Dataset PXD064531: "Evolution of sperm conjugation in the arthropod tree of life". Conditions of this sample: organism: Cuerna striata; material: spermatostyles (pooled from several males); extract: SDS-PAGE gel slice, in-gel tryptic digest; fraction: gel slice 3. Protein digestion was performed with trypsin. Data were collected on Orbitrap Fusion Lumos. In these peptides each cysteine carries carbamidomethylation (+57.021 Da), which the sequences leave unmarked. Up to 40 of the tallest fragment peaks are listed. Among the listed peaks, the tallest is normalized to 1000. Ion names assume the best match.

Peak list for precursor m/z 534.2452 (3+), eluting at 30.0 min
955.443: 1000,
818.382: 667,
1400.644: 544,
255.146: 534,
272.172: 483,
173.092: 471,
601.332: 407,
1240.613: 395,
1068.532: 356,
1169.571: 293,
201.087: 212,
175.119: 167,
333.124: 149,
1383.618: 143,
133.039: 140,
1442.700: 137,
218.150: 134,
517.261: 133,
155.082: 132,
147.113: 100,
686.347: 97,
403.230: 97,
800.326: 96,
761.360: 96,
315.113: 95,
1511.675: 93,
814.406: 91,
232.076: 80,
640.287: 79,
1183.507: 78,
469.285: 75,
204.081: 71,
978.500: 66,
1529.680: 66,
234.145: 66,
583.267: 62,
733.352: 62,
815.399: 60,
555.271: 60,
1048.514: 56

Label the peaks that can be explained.
147.11 -> y1 +K, 218.15 -> y2 +A, 403.23 -> y4 +GQ, 601.33 -> y6 +PT, 761.36 -> y7 +C, 818.38 -> y8 +G, 955.44 -> y9 +H, 1068.53 -> y10 +L, 1169.57 -> y11 +T, 1240.61 -> y12 +A, 1400.64 -> y13 +C, 1529.68 -> y14 +E, 201.09 -> b2 +AE, 1383.62 -> y13-NH3, 1511.68 -> y14-H2O, 173.09 -> a2, 333.12 -> a3, 204.08 -> internal-CA-CO, 232.08 -> internal-CA, 315.11 -> internal-GCP

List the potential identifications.
AECATLHGCPTGQAK (very strong)

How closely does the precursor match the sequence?
Expected m/z 534.2451; deviation +0.3 ppm.

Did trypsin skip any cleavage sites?
Zero missed sites.